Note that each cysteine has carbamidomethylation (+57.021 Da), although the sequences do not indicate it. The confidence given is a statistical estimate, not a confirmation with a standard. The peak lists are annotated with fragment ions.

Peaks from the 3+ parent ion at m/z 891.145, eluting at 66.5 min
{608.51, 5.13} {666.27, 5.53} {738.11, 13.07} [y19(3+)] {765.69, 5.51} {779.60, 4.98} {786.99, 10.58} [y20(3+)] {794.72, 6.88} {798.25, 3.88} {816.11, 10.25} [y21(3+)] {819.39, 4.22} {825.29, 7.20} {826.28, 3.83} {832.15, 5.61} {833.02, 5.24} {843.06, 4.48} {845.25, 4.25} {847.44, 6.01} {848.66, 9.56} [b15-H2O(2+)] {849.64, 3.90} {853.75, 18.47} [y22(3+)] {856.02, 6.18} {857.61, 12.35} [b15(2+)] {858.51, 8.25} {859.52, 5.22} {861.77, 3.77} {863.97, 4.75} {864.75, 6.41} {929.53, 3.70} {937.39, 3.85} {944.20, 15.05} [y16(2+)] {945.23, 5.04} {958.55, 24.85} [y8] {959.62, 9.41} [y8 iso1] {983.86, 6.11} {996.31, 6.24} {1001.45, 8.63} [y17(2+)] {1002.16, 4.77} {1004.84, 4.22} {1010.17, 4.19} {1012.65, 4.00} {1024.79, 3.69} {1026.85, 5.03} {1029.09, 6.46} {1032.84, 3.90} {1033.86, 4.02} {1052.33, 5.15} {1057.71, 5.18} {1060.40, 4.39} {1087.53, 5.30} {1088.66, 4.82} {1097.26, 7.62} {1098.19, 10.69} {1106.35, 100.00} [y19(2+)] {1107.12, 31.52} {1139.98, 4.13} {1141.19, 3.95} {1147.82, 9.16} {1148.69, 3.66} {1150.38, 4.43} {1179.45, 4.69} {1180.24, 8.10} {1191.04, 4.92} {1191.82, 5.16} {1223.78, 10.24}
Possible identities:
1. (ac)-ALSM(ox)PLNGLKEEDKEPIIELFVK	high, 99%
Chemical formula: C121H199N27O38S
Calculated mass: 2670.4190 Da
Explained intensity: 43%
Bonds covered: 7 of 22
Protein's organism: Bos taurus
Observed mass: 2670.413 Da

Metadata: Origin (species): Bos taurus. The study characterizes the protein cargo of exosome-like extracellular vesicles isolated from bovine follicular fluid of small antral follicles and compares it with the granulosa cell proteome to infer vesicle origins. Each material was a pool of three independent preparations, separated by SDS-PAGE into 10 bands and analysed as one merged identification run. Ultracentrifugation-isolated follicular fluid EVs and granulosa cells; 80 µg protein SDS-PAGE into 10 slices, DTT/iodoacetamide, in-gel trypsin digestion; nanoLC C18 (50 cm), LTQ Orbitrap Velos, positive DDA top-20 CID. The sample: material: granulosa cells; setting: small antral follicles 3-6 mm; extract: SDS-PAGE 10 bands, in-gel trypsin digest. For digestion, trypsin was used. Source instrument: LTQ Orbitrap Velos. The fragment scans are low resolution (about ±0.5 m/z).